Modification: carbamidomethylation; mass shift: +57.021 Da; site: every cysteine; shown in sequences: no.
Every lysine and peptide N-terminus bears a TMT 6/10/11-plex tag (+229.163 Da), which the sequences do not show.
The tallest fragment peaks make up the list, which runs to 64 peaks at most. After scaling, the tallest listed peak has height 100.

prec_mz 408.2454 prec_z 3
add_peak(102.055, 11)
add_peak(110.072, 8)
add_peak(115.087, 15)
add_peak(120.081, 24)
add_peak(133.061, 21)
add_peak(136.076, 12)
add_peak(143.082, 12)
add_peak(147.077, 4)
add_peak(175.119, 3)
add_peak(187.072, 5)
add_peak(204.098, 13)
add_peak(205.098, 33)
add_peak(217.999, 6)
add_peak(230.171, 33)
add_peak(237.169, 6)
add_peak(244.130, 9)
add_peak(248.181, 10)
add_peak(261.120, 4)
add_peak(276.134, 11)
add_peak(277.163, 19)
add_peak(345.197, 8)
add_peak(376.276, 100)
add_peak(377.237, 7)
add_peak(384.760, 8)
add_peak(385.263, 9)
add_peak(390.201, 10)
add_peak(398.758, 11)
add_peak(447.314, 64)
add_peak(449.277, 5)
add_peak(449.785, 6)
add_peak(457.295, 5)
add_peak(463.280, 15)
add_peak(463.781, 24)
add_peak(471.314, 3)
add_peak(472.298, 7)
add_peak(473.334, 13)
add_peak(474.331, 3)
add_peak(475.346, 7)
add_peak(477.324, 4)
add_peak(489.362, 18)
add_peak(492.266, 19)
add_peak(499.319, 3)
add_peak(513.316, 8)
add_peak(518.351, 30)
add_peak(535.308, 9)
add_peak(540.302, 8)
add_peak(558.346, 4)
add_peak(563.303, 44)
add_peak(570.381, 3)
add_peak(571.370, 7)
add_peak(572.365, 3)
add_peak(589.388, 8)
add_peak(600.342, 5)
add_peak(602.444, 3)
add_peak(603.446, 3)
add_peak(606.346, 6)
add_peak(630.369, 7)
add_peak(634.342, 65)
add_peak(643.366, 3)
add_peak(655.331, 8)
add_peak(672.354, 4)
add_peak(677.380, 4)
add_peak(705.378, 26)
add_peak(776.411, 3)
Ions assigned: int. AA-CO (115.09), immonium F (120.08), int. AA (143.08), cleaved tag (230.17), b1+ (345.20), y1+ (376.28), y2+ (447.31), b2+ (492.27), y3+ (518.35), a3+ (535.31), b3+ (563.30), y4-NH3+ (572.37), y4+ (589.39), a4+ (606.35), b4+ (634.34), a5+ (677.38), b5+ (705.38), b6+ (776.41)
First choice: DFAAAAAK, 99%
Mods: only the fixed ones; Monoisotopic mass: 1221.7123 Da; Error: +1.7 ppm; Matched intensity: 54%; Cleavages seen: 7 of 7; Precursor neutral mass: 1221.714 Da; Order taken from the database: none

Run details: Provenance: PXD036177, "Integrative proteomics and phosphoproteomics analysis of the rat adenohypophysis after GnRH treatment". Sample origin: Rattus norvegicus. Recorded for this sample: material: adenohypophysis; multiplexed conditions: negative control and GnRH (gonadorelin) treated. Protein cleavage by trypsin. The fragmentation method was HCD, and the measurements were made on Q Exactive HF.